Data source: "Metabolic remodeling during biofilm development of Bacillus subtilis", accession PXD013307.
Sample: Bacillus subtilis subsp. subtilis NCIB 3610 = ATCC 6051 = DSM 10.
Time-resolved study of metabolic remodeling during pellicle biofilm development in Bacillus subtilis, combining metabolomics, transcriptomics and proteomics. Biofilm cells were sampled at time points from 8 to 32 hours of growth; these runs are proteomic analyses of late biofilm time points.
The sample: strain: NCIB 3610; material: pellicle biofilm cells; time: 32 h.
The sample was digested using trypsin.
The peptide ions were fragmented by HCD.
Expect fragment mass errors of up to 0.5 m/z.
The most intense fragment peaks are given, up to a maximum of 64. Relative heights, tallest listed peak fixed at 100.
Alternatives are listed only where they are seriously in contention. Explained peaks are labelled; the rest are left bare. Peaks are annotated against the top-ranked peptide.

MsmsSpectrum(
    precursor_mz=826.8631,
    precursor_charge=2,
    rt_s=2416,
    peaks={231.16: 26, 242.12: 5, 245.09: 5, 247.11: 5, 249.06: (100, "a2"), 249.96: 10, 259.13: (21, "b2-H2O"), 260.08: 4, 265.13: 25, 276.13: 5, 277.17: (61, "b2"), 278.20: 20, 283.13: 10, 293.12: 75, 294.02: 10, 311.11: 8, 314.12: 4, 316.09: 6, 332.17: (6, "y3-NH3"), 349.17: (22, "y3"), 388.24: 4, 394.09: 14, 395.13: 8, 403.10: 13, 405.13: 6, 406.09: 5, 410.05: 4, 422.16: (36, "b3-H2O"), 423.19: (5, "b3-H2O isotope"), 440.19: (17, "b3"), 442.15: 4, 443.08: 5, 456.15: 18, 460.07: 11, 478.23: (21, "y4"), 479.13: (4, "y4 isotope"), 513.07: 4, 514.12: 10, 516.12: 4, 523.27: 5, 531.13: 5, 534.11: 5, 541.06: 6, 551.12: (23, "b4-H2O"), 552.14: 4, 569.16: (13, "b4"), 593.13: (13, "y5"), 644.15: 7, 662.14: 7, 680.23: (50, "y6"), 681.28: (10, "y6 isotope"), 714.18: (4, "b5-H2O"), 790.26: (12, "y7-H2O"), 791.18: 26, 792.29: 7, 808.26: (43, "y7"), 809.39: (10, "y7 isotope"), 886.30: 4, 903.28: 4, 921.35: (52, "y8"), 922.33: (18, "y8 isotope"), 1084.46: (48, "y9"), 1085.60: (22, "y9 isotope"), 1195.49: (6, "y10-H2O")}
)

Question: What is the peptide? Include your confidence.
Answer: EFYEYLQSDEAMK (confidence 99%)